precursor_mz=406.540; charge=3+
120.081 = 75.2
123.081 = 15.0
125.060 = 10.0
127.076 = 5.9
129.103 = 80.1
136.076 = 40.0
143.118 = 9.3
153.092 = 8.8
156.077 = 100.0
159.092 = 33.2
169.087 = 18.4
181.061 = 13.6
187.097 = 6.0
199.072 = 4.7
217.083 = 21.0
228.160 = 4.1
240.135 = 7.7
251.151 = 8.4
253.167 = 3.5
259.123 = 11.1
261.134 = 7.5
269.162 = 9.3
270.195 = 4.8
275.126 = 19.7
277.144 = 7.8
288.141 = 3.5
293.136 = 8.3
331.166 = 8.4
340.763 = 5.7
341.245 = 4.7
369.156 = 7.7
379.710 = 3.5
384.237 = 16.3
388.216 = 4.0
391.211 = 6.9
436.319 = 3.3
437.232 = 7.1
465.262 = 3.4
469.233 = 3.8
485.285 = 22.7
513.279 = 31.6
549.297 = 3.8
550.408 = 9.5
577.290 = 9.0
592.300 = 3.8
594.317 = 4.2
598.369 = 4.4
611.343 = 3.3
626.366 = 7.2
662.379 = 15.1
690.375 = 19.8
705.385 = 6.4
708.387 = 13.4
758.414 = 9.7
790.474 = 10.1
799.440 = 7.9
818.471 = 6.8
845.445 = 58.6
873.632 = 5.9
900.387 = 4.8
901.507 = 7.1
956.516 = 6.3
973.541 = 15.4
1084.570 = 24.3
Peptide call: DEKSFRWLH
Estimated confidence: 99%
Alternative assignments: nothing close
PTMs: none
Formula: C56H80N16O15
Monoisotopic mass: 1216.5989 Da
Share of listed intensity explained: 43%
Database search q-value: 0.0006
Organism: Homo sapiens
Observed mass: 1216.598 Da
Residues whose order the peaks leave open: D1-E2, R6-W7
Marked peaks:
- y1, 156.077
- Imm-F, 120.081
- y6, 845.445
- Imm-W, 159.092
- y8-H2O, 1084.570
- a2, 217.083
- y7, 973.541
- y5, 758.414
- y2, 269.162
- int. SFRW, 577.290
- y2-H2O, 251.151
- y3-H2O, 437.232
- int. SFR, 391.211
- y7-NH3, 956.516
- y4-NH3, 594.317
- y5²⁺, 379.710
- y4, 611.343

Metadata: Sample: Homo sapiens. Sample details: material: lung tumor tissue; clinical group: non-small cell lung carcinoma; extract: MHC class I immunoprecipitation (W6/32), eluted peptides. Measurement was carried out with no protease digestion. The experiment used orbitrap as its mass spectrometer.